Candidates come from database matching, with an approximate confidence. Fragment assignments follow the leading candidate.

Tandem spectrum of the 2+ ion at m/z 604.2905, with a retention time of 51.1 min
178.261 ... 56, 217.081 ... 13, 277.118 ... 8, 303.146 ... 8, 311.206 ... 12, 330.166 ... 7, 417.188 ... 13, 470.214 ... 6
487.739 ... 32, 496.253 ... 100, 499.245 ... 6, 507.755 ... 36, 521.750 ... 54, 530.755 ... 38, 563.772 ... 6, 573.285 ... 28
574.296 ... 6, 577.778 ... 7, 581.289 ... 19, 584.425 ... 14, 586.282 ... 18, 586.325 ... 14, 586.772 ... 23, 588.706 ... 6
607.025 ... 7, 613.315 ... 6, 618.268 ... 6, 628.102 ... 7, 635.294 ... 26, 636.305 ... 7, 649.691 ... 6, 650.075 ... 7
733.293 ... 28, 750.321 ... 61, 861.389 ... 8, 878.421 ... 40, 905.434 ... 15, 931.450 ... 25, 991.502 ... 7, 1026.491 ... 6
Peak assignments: 217.08 b2, 303.15 y2, 330.17 b3, 417.19 y3, 470.21 y4-H2O, 487.74 y8-NH3^2, 496.25 y8^2, 521.75 b9^2, 573.29 b5, 618.27 y5-NH3, 635.29 y5, 733.29 y6-NH3, 750.32 y6, 861.39 y7-NH3, 878.42 y7, 905.43 b8, 991.50 y8
Candidate: SEIKDFANHF, probability 99%
Monoisotopic mass: 1206.5669 Da
Intensity explained: 57%
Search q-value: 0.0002
Protein match: Zinc finger protein 280D (ZNF280D, Q6N043)
Protein positions: 631-640

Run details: Biological source: Homo sapiens. Experimental condition: material: brain tumor tissue; clinical group: medulloblastoma; extract: HLA class I immunoprecipitation (W6/32). Sample preparation did not include digestion with a protease. Recorded with CID fragmentation (instrument: Orbitrap Fusion Lumos).